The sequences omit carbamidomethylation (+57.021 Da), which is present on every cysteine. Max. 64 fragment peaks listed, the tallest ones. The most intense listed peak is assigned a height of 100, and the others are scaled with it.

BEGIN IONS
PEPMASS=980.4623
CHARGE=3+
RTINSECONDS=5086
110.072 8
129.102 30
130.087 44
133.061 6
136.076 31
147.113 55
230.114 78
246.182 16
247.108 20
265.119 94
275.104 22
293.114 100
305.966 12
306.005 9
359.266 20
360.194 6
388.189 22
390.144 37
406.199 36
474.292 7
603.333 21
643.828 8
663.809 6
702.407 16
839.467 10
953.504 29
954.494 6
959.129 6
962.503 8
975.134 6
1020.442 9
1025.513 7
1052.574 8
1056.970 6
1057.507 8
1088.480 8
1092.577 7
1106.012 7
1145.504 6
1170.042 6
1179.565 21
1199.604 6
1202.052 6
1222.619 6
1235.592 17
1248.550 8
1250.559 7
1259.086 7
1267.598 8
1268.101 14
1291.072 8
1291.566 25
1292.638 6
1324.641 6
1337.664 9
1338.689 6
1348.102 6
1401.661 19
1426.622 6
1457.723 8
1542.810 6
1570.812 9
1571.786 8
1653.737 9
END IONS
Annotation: [(147.113, "y1"), (246.182, "y2"), (359.266, "y3"), (474.292, "y4"), (603.333, "y5"), (702.407, "y6"), (839.467, "y7"), (953.504, "y8"), (1052.574, "y9"), (1199.604, "y10"), (643.828, "y11^2"), (1401.661, "y12"), (1267.598, "y21^2"), (293.114, "b2"), (406.199, "b3"), (1653.737, "b13"), (1291.072, "b21^2"), (129.102, "y1-H2O"), (130.087, "y1-NH3"), (1337.664, "y12-CH4SO"), (1202.052, "y20-H2O^2"), (1235.592, "y21-CH4SO^2"), (1259.086, "y21-NH3^2"), (275.104, "b2-H2O"), (388.189, "b3-H2O"), (265.119, "a2"), (959.129, "prec-CH4SO^3"), (110.072, "immonium H"), (136.076, "immonium Y"), (1268.101, "y21^2+i")]
Peptide call: EYILEDDRYNNIDSM[Oxidation]VNHVEDLVK
Conf.: 0.99
Modifications: oxidation on M15; Chemical formula: C126H195N33O46S; Bonds covered: 14 of 23; Organism: Clostridioides difficile; Stretches of unproven order: E1-Y2, L4-I12

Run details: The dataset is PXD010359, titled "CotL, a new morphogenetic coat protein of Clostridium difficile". Sample organism: Clostridioides difficile 630. Experimental condition: strain: 630; material: spores; extract: total spore proteins, urea 8 M. Proteolysis: trypsin. Peptides were fragmented with HCD and the spectra were recorded on Q Exactive HF.